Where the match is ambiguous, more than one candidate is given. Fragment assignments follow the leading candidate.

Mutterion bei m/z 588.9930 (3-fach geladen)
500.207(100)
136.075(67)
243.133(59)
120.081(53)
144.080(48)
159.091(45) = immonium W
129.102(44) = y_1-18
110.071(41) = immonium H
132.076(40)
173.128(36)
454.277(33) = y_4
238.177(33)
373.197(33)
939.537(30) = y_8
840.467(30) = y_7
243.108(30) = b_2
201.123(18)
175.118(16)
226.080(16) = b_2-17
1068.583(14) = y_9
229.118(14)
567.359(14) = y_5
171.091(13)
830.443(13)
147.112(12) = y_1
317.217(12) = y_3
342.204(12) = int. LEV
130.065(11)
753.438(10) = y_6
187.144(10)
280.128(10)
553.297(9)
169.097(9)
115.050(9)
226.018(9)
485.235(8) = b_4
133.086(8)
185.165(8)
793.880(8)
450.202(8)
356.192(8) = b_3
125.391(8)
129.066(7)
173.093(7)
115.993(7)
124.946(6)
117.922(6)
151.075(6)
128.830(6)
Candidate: NQLEVLEVSWLHGLK
Estimated probability: 99%
Runners-up: nothing close
Elemental formula: C81H129N21O23
Theoretical neutral mass: 1763.9570 Da
Mass error: +0.1 ppm
Matched intensity: 34%
Bonds covered: 11 of 14
Organism: Homo sapiens
Measured neutral mass: 1763.957 Da

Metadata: The sample originates from Homo sapiens. Recorded for this sample: material: urine; clinical group: healthy; extract: protein fraction (ultrafiltration retentate, digested); fraction: fraction 6; method: LC-MS/MS, Q Exactive. Fragmentation = HCD.